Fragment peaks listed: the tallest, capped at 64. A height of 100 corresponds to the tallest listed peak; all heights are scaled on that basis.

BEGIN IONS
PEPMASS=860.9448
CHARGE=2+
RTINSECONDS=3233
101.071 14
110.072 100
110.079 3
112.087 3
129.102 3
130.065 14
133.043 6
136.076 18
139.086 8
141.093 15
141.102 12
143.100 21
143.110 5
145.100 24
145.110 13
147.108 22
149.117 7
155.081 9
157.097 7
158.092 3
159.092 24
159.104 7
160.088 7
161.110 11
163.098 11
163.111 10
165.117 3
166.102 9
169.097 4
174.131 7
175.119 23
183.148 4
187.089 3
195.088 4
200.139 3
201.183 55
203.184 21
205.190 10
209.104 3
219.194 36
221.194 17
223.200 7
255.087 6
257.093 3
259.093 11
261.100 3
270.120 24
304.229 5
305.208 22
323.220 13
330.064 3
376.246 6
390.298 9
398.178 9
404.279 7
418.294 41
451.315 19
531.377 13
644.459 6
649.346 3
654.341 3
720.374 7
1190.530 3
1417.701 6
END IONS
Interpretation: unassigned
Neutral mass: 1719.875 Da

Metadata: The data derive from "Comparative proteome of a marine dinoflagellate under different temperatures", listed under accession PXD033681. The sample was taken from Prorocentrum donghaiense. Sample conditions: material: cells; medium: K medium in filtered seawater (30 psu); itraq mix: 19, 22, 25 and 28 °C, two biological replicates each. For digestion, trypsin was used. Mass spectrometer Q Exactive, fragmentation HCD.